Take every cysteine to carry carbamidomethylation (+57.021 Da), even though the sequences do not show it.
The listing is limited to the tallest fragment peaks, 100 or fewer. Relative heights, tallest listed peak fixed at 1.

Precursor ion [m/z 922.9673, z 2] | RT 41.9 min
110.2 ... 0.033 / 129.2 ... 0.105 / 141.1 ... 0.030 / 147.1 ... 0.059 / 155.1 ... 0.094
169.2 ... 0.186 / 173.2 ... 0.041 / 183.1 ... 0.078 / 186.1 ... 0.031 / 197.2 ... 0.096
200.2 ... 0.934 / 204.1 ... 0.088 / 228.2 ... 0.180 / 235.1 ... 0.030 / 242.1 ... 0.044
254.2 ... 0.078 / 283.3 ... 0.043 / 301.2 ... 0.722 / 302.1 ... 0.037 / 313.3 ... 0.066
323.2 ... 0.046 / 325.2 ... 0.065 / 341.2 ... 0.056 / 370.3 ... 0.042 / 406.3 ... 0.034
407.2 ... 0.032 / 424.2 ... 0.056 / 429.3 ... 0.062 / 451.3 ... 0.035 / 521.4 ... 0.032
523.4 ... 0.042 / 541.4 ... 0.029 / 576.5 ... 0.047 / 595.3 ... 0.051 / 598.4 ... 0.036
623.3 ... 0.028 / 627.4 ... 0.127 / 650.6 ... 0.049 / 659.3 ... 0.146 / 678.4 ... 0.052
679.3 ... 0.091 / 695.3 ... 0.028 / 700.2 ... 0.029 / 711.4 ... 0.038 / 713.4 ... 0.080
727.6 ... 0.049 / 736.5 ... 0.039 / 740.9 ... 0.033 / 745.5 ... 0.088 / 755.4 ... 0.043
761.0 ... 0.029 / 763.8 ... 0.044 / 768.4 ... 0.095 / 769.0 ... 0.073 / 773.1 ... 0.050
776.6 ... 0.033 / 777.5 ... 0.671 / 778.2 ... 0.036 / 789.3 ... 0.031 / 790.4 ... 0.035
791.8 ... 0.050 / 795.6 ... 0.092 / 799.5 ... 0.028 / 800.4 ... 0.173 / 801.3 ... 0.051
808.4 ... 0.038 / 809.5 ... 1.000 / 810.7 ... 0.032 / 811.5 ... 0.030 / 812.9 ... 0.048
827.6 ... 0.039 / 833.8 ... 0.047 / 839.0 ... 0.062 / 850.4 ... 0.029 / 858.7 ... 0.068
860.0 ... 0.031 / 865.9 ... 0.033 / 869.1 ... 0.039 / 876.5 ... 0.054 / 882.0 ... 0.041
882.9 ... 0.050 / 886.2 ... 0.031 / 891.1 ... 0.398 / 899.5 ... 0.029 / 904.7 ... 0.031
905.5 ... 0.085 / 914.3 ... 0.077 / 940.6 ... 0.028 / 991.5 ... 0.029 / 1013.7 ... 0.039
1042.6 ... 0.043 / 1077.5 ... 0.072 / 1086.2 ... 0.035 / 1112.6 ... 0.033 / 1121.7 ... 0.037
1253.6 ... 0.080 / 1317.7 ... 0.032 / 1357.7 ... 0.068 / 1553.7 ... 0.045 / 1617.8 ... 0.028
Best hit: NIPVGSTVHNVEM(+15.99)KPGK and a sodium ion in place of a proton (+21.982 Da), position not fixed by the fragments (0.90)
Neutral mass: 1843.920 Da
Fragment assignments: imm(H) 110.2 | y1-H2O 129.2 | y1 147.1 | y2-H2O 186.1 | a2 200.2 | y2 204.1 | b2 228.2 | y3-H2O 283.3 | y3 301.2 | b3 325.2 | b4-H2O 406.3 | b4 424.2 | y4 429.3 | y5 576.5 | y6 727.6 | b8 768.4 | y15-H2O²⁺ 800.4 | y7-H2O 808.4 | y15²⁺ 809.5 | b9 905.5 | y8 940.6 | y9 1077.5 | y15 1617.8

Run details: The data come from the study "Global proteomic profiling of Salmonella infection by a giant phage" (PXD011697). Experimental condition: organism: Salmonella enterica serovar Typhimurium; material: cells; medium: M9CA medium with glucose. Enzyme: trypsin. Measured on Orbitrap Fusion Lumos. Fragment tolerance: 0.5 m/z.